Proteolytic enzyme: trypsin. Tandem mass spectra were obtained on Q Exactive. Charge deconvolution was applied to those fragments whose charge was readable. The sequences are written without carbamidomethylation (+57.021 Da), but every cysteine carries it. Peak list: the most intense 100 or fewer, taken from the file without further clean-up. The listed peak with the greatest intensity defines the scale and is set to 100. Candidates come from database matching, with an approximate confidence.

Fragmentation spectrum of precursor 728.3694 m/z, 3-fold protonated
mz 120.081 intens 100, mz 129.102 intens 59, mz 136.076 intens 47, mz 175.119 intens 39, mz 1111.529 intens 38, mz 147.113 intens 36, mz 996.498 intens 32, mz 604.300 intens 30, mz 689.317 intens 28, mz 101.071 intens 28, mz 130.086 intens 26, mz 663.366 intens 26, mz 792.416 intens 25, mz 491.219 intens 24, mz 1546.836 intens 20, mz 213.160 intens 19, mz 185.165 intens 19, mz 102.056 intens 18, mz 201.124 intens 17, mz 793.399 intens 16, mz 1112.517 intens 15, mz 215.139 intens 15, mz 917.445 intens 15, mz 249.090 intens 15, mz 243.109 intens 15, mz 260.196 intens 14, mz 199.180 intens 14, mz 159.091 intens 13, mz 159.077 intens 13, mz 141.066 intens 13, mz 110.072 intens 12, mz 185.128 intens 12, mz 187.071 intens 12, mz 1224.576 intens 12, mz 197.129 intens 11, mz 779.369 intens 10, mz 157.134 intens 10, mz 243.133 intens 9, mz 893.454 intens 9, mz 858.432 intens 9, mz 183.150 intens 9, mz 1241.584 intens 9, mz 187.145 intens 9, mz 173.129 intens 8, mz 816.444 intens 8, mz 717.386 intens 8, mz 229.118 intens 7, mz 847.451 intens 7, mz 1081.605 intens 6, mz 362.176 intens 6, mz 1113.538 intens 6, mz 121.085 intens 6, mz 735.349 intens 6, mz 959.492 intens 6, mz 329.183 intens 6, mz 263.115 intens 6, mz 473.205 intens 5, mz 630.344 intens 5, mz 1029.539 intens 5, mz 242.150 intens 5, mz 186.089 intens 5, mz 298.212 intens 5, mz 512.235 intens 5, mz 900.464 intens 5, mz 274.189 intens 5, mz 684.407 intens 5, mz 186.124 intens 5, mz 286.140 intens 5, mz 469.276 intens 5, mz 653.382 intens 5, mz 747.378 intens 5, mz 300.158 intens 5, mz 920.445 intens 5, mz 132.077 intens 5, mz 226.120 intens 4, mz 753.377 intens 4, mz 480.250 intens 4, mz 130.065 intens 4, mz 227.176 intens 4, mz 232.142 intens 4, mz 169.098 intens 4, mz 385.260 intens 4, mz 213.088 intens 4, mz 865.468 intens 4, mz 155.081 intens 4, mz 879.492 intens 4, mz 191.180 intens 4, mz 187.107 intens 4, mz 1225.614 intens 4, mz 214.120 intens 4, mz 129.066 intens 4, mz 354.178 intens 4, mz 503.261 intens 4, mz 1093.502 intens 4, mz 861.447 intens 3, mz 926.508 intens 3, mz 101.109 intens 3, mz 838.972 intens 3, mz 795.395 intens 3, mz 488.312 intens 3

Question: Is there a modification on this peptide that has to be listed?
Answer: Yes; oxidation on M2.

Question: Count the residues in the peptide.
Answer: The peptide is 19 residues long.

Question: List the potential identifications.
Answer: TM(ox)LELLNQLDGFESTQSIK (very strong)

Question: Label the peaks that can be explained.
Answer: imm F 120.08 | y1-H2O 129.10 | y10 1111.53 | y1 147.11 | y9 996.50 | b5 604.30 | imm Q 101.07 | y1-NH3 130.09 | y6 663.37 | y7 792.42 | b4 491.22 | imm E 102.06 | b2 249.09 | y2 260.20 | b6 717.39 | b3 362.18 | imm F iso1 121.09 | b8 959.49 | internal-QSI 329.18 | b4-H2O 473.21 | internal-LDG 286.14 | internal-LLNQ 469.28 | y10-H2O 1093.50 | imm K 101.11

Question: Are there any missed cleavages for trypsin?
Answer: The peptide contains none.

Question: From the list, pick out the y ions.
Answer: y1, y2, y6, y7, y9 and y10.

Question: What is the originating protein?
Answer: Proteasome regulatory ATPase subunit 6 (Tb10.6k15.0580, Q38A02), residues 274 to 292.

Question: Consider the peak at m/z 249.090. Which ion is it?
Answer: m/z 249.090 is labelled b2, which refers to the first 2 residues (TM), charge 1+.